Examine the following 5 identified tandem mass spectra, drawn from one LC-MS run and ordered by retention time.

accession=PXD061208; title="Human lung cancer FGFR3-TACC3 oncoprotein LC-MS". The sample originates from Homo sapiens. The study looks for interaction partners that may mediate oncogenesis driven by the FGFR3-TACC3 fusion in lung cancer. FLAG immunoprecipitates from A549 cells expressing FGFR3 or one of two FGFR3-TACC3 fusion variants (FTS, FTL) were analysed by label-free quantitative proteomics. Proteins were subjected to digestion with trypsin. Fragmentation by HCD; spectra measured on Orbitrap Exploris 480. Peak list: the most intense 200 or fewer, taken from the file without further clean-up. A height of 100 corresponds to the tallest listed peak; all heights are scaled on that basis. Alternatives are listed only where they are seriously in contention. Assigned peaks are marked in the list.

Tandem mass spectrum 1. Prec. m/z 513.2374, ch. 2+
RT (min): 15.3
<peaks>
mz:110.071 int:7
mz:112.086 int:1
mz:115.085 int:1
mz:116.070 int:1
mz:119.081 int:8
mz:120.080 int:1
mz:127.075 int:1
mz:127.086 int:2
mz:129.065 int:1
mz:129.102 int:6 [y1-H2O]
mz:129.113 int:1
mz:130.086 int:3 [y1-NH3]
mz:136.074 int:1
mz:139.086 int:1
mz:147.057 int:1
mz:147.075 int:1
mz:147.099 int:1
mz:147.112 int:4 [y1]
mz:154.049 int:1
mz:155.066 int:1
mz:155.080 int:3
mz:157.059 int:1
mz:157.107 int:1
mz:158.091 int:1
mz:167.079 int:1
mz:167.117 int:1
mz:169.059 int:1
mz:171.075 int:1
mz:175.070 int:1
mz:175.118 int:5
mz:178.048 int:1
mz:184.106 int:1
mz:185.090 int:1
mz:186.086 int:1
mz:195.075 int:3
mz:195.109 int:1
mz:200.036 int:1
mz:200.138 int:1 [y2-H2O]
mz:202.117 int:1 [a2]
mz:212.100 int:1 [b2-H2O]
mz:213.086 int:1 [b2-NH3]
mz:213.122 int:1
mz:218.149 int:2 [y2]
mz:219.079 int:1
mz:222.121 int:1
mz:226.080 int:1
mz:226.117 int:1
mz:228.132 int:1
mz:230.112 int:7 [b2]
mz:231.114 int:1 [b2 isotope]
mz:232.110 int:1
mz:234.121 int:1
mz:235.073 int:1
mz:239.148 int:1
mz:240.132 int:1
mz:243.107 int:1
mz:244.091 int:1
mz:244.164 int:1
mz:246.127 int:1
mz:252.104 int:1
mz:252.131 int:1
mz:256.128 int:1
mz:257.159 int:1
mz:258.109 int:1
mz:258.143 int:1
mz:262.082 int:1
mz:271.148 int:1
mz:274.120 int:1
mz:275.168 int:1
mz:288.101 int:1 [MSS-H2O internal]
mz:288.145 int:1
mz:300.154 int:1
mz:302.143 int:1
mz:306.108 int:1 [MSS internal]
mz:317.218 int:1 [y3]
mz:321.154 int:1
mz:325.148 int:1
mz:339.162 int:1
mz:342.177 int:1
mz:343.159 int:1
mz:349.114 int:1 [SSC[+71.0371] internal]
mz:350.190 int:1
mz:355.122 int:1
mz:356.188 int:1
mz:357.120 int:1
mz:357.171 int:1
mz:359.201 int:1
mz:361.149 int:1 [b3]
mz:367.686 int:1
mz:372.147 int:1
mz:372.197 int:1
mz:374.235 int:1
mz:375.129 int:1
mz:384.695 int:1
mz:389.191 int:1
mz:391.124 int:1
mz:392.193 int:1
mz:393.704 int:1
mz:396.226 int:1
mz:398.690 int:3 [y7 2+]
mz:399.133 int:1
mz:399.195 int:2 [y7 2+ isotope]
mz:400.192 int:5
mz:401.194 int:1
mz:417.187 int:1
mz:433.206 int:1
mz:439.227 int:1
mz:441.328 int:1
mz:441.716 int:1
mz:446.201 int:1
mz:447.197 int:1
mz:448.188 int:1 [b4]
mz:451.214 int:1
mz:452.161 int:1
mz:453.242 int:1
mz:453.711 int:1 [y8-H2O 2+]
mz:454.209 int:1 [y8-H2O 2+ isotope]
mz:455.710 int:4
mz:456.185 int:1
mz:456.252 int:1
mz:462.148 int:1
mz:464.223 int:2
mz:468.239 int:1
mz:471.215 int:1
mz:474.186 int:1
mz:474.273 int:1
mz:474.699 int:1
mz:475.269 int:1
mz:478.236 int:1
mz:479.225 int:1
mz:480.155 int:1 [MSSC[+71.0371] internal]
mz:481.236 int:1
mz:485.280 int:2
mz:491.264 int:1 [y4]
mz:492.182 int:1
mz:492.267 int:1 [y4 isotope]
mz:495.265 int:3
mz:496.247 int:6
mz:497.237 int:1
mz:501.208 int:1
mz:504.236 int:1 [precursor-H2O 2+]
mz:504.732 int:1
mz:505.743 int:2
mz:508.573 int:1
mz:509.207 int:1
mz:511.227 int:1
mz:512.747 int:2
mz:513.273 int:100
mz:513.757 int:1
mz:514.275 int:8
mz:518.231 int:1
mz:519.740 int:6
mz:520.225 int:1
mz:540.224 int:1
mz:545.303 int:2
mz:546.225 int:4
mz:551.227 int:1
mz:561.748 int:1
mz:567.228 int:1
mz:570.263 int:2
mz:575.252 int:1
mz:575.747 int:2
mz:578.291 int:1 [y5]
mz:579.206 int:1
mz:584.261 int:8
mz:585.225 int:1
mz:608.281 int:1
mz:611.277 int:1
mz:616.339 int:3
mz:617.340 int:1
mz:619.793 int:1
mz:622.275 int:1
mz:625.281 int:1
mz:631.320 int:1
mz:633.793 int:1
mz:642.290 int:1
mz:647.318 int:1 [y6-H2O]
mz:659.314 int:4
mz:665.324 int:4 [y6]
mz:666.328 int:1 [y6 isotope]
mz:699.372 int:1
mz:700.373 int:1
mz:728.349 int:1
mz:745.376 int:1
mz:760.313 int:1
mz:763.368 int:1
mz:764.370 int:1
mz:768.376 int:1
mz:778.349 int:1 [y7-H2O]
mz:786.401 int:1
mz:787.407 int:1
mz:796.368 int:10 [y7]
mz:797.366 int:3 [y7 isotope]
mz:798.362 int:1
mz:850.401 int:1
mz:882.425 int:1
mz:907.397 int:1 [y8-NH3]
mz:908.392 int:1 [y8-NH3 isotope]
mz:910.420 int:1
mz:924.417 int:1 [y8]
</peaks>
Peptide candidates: {"TQMSSC[+71.0371]VAK": "90%"}
Source protein: Cytoskeleton-associated protein 5 (CKAP5, Q14008)

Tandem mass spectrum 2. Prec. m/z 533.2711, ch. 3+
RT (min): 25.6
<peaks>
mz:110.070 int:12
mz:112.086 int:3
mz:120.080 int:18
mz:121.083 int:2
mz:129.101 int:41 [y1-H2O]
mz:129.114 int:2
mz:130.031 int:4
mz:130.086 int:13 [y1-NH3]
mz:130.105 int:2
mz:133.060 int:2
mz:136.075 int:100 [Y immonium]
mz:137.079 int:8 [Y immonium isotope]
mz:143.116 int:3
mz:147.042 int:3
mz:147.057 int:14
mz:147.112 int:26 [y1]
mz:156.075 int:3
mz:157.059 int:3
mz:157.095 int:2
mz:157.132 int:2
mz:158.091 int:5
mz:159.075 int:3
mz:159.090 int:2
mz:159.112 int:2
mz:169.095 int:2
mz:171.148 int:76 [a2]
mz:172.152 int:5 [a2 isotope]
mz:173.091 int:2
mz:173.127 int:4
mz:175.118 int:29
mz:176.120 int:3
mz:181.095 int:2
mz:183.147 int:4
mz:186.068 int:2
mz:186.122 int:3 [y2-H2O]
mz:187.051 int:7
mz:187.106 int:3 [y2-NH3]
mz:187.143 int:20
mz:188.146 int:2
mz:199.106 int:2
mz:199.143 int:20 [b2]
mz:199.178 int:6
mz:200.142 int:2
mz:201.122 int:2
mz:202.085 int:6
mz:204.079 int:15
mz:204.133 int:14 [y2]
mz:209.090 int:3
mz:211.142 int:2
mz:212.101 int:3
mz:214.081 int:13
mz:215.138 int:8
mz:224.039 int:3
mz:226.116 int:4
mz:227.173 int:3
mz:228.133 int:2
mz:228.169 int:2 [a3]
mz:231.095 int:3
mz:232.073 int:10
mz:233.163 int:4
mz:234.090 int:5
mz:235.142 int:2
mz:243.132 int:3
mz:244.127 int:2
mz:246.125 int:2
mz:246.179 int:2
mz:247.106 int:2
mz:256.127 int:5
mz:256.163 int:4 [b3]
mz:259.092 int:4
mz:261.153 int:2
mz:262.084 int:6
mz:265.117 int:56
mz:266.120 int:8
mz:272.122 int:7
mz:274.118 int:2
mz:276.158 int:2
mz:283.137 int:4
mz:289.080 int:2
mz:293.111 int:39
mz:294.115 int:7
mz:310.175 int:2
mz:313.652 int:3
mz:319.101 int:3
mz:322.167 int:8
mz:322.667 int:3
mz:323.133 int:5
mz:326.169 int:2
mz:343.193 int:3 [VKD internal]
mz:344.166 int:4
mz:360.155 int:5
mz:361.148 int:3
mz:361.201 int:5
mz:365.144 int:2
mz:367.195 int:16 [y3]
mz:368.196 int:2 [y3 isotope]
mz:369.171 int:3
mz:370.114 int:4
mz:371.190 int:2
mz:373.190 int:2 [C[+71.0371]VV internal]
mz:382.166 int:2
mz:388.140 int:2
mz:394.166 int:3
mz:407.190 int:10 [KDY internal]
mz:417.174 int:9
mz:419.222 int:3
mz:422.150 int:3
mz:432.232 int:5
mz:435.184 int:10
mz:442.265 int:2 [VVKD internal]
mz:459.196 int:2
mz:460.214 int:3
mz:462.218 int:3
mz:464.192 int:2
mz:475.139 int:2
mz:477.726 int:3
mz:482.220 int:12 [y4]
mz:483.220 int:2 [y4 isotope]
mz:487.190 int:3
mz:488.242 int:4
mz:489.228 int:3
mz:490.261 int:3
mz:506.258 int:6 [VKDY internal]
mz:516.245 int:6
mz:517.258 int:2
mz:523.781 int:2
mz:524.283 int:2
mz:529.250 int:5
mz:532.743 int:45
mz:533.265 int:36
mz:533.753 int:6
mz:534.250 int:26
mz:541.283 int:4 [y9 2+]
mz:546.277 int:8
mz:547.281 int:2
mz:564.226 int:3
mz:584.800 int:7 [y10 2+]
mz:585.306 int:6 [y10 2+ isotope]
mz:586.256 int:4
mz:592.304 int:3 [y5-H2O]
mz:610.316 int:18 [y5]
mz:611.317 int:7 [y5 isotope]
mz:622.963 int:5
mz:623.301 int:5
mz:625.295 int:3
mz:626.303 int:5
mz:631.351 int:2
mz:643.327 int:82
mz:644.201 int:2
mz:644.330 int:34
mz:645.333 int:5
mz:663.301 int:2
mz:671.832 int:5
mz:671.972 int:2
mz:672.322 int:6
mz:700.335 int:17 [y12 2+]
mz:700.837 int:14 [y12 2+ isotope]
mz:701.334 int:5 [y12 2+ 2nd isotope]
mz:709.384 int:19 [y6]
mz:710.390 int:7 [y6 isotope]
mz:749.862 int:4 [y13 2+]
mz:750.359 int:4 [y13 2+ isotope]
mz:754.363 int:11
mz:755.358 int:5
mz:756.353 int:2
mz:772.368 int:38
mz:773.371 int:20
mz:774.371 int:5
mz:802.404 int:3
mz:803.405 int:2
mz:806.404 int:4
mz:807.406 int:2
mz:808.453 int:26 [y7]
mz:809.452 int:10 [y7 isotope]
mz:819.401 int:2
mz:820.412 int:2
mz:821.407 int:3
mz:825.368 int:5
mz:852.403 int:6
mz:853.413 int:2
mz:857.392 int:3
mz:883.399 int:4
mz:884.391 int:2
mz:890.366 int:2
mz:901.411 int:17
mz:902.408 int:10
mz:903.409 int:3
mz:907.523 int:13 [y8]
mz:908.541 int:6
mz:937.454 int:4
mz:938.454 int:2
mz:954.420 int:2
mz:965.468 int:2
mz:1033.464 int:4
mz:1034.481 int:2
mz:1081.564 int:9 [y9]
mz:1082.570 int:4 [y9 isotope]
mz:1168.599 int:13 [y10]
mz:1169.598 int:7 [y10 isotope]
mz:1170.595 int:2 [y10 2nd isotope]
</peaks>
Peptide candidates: {"VVGC[+71.0371]SC[+71.0371]VVVKDYGK": "90%"}
Source protein: Small ribosomal subunit protein eS12 (RPS12, P25398)

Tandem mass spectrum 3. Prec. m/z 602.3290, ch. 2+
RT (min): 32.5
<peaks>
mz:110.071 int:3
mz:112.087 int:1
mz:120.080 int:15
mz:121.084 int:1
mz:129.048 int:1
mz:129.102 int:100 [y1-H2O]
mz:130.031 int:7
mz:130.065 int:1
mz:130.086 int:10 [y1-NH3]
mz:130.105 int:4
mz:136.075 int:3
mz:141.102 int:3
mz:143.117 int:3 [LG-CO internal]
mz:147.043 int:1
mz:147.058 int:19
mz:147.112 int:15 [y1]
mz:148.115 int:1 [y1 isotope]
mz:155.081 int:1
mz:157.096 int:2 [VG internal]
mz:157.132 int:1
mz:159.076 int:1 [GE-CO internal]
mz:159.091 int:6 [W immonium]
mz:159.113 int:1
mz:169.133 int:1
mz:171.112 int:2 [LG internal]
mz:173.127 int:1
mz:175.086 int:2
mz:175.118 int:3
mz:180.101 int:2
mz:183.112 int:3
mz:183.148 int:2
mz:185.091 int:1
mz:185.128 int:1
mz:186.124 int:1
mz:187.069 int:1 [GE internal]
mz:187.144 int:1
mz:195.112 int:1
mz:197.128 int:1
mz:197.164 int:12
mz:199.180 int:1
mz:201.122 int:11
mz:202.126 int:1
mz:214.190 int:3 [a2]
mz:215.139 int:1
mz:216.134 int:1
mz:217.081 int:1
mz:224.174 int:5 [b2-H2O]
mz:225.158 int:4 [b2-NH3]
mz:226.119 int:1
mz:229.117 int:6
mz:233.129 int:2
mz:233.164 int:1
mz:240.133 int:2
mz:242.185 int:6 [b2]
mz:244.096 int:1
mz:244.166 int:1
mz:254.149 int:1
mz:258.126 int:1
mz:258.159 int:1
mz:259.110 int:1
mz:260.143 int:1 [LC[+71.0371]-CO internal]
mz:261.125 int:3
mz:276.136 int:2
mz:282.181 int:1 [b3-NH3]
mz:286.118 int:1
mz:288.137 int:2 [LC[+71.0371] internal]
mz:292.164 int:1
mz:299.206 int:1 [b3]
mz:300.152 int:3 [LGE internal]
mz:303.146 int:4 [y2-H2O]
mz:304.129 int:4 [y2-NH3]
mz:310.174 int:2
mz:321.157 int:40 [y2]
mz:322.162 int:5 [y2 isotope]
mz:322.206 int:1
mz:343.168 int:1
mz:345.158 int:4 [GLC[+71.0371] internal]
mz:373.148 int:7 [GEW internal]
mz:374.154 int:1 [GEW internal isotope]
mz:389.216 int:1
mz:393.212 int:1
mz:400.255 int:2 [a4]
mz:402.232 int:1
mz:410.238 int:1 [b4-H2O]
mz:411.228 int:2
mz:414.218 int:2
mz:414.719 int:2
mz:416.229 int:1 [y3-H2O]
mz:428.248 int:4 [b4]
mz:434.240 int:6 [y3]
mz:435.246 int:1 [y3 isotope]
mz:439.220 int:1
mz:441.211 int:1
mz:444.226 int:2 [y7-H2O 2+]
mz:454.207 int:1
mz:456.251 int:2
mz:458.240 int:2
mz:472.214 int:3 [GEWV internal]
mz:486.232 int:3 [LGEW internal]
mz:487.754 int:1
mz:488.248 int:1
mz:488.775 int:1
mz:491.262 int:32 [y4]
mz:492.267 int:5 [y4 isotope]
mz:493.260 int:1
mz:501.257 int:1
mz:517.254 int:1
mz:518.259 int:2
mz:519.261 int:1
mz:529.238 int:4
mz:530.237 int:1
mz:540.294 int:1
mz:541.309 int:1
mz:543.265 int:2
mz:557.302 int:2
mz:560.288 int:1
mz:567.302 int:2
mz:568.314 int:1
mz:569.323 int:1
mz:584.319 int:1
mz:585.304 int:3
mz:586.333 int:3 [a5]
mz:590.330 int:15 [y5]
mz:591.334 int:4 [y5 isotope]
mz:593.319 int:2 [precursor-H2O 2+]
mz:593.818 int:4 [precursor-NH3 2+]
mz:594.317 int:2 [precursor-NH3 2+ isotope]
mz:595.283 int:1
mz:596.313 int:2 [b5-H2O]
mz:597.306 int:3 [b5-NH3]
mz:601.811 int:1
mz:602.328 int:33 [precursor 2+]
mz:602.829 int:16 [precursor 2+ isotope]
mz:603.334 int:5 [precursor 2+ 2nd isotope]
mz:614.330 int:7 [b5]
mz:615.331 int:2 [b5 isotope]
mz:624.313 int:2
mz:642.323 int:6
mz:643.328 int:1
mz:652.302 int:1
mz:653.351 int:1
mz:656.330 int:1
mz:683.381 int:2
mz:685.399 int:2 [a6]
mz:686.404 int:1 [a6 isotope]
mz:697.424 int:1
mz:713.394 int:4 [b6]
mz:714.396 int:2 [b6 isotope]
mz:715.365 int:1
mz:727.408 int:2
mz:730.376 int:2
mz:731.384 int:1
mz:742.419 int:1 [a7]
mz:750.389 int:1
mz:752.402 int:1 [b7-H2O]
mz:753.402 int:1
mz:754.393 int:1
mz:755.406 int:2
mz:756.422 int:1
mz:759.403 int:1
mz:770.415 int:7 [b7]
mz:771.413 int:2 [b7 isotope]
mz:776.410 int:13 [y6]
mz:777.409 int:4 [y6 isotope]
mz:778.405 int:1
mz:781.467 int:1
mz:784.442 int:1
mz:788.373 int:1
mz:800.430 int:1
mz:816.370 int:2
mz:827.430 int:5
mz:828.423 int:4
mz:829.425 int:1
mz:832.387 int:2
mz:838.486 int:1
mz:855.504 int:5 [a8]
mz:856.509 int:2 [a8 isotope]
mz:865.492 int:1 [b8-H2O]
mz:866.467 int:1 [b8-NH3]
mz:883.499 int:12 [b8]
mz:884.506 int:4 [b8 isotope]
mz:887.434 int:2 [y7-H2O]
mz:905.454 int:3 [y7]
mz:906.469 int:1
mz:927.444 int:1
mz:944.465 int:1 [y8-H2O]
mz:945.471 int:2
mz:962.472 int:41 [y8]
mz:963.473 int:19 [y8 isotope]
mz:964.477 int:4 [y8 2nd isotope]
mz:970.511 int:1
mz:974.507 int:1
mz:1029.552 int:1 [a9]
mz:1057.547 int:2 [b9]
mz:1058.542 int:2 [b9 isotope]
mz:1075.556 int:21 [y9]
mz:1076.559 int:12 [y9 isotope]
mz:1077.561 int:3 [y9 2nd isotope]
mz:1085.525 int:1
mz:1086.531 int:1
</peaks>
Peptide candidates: {"KLGEWVGLC[+71.0371]K": "90%"}
Source protein: Small ribosomal subunit protein eS12 (RPS12, P25398)

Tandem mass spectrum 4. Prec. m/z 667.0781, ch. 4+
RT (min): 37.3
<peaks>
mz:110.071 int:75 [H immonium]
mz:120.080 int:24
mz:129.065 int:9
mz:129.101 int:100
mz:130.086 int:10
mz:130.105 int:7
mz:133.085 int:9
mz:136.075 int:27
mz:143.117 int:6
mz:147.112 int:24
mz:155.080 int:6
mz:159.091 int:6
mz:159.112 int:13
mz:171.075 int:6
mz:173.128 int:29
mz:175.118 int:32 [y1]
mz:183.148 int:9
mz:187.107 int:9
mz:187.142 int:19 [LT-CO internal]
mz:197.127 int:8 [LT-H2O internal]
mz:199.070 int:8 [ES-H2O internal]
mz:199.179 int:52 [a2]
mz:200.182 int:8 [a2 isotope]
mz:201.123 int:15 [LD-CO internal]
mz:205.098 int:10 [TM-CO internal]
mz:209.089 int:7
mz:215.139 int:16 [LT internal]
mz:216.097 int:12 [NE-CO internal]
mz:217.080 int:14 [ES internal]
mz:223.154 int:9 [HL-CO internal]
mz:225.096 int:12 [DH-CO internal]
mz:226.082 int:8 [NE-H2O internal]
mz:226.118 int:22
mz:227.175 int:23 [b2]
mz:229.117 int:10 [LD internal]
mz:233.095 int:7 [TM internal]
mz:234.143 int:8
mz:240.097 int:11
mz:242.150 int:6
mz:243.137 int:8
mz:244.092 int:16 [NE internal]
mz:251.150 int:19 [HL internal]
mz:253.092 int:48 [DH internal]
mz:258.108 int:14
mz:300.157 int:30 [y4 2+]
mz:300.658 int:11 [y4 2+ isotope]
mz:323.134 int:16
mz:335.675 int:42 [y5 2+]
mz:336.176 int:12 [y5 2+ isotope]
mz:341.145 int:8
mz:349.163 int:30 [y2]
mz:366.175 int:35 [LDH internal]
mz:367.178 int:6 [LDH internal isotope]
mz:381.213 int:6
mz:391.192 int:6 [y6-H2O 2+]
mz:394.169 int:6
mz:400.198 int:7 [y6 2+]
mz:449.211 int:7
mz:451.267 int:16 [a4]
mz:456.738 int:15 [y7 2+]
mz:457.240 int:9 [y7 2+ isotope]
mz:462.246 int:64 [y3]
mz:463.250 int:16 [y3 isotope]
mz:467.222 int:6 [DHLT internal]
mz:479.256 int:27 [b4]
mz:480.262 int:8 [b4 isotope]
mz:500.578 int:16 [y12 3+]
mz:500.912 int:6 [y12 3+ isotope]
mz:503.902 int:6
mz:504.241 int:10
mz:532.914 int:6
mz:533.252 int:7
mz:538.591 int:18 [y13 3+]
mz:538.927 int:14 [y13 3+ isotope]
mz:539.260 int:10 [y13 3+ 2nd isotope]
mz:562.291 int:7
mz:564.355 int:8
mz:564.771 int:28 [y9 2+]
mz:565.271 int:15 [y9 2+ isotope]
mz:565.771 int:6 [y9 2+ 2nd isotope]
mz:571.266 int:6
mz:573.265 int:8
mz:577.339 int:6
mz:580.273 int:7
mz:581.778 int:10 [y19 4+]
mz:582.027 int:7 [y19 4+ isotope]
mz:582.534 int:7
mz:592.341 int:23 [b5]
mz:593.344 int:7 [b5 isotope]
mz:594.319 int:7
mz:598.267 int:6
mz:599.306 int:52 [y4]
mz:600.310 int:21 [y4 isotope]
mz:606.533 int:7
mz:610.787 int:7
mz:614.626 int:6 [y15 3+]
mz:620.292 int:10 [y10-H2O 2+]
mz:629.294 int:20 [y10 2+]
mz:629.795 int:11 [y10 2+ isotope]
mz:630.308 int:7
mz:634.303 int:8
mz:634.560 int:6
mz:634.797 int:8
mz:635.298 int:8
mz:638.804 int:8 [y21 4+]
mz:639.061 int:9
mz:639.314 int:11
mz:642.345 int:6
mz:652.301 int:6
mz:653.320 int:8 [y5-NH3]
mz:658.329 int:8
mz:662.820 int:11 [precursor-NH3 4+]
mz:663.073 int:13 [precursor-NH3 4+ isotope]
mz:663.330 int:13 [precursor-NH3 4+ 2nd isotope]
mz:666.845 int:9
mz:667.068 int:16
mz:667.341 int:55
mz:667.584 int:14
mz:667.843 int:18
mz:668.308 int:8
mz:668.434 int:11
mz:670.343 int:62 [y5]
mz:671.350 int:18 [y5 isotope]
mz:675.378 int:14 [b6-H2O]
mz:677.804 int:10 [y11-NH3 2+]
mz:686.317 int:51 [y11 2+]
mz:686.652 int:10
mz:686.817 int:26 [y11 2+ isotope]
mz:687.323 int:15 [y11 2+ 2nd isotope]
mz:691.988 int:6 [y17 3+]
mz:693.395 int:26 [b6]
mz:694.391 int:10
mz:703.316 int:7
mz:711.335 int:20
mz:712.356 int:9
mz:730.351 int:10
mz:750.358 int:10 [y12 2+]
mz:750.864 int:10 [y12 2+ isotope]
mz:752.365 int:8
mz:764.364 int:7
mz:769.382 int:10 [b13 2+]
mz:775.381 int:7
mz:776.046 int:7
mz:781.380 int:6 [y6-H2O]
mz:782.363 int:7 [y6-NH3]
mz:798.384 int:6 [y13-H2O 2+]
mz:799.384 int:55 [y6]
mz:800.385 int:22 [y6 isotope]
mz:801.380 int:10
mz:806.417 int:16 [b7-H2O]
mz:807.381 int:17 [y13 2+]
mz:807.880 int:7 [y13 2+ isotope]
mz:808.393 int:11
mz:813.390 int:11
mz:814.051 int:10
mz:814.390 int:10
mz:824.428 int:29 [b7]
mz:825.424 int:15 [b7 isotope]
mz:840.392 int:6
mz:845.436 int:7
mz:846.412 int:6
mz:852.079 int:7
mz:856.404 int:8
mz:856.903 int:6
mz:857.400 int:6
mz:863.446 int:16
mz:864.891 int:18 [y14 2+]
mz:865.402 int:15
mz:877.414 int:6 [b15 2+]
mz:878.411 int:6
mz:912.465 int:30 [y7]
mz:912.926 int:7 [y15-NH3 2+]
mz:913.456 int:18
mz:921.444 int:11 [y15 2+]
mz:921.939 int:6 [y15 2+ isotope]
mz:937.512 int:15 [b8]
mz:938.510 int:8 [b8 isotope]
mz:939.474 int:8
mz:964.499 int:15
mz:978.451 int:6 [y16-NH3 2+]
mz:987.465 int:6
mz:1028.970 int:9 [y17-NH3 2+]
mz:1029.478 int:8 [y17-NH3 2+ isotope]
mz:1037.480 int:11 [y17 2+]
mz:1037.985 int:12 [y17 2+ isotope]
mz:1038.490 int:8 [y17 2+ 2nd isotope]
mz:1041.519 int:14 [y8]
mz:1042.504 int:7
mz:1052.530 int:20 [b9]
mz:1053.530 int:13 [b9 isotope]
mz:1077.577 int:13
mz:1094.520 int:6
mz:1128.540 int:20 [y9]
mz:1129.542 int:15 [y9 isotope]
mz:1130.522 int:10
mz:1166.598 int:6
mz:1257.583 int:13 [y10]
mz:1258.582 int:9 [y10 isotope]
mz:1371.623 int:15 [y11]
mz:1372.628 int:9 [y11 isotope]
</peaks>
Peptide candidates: {"ILDHLTMIDNKNESELEAHLC[+71.0371]R": "90%"}
Source protein: Cytoskeleton-associated protein 5 (CKAP5, Q14008)

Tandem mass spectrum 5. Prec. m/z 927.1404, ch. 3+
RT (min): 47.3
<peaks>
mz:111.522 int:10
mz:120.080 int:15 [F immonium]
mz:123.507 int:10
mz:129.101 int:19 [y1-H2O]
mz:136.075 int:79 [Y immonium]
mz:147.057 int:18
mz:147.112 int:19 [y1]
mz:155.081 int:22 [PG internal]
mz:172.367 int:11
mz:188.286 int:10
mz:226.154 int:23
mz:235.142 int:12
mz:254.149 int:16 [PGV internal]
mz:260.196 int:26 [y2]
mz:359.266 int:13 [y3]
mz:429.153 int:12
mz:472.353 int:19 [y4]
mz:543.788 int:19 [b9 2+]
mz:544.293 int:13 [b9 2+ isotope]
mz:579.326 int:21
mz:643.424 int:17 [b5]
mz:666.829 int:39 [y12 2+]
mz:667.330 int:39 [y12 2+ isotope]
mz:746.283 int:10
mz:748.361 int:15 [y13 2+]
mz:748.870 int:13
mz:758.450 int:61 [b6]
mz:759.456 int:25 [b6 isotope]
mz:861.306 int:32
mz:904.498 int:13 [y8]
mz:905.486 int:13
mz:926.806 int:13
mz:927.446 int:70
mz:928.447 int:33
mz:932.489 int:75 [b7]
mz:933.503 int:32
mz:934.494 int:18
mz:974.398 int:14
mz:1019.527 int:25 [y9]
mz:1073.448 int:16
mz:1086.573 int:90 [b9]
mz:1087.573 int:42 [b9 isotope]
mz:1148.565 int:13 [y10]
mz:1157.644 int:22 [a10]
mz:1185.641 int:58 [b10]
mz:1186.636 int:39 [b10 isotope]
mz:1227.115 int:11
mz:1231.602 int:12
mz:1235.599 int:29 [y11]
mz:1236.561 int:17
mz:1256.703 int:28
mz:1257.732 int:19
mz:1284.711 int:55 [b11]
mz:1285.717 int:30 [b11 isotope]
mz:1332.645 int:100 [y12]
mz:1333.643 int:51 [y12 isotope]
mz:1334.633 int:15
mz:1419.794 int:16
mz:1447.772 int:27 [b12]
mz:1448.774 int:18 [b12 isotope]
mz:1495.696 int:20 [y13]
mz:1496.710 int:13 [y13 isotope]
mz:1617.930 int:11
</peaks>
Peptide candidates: {"RIFLIDC[+71.0371]PGVVYPSEDSETDIVLK": "90%"}
Source protein: Nucleolar GTP-binding protein 2 (GNL2, Q13823)